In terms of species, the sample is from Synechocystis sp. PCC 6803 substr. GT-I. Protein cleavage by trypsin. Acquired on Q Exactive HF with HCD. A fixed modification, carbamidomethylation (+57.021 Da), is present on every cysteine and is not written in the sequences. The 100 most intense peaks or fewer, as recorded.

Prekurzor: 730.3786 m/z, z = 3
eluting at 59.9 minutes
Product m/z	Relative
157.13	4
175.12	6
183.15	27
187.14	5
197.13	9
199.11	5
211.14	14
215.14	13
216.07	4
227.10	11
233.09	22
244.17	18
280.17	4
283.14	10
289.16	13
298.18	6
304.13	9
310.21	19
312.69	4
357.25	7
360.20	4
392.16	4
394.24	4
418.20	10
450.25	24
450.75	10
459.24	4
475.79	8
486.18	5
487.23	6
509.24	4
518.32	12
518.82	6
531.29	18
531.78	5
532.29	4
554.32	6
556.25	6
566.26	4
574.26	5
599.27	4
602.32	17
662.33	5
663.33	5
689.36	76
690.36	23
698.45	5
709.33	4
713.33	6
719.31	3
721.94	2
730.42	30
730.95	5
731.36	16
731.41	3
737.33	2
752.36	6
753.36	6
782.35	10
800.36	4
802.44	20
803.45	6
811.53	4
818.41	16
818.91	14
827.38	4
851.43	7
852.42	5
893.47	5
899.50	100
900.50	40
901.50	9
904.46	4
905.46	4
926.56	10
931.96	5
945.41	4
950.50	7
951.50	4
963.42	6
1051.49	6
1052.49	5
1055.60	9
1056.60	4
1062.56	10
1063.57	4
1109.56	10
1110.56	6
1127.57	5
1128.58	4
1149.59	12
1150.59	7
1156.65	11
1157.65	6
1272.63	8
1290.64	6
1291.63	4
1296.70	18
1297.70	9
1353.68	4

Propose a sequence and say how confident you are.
{"LTIPEPGQGFSYPISALEGGR": "very high, 99%"}

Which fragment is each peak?
175.12 y1 | 289.16 y3 | 418.20 y4 | 531.29 y5 | 602.32 y6 | 689.36 y7 | 802.44 y8 | 899.50 y9 | 450.25 y9²⁺ | 1062.56 y10 | 531.78 y10²⁺ | 1149.59 y11 | 1353.68 y13 | 818.41 y16²⁺ | 215.14 b2 | 554.32 b5 | 893.47 b9 | 1127.57 b11 | 1290.64 b12 | 197.13 b2-H2O | 310.21 b3-H2O | 1109.56 b11-H2O | 1272.63 b12-H2O | 187.14 a2 | 183.15 IP-CO internal | 199.11 PE-CO internal | 211.14 IP internal | 227.10 PE internal | 280.17 PIS-H2O internal | 283.14 PGQ internal | 298.18 PIS internal | 487.23 PGQGF internal | 509.24 PEPGQ internal | 566.26 PEPGQG internal | 574.26 PGQGFS internal | 450.75 y9²⁺ 13C | 532.29 y10²⁺ 13C | 690.36 y7 13C | 803.45 y8 13C | 818.91 y16²⁺ 13C | 900.50 y9 13C | 901.50 y9 13C2 | 1063.57 y10 13C | 1110.56 b11-H2O 13C | 1128.58 b11 13C | 1150.59 y11 13C | 1291.63 b12 13C

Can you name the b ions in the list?
b2, b5, b9, b11 and b12.

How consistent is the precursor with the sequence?
We calculate m/z 730.3794, so the error is -1.1 ppm.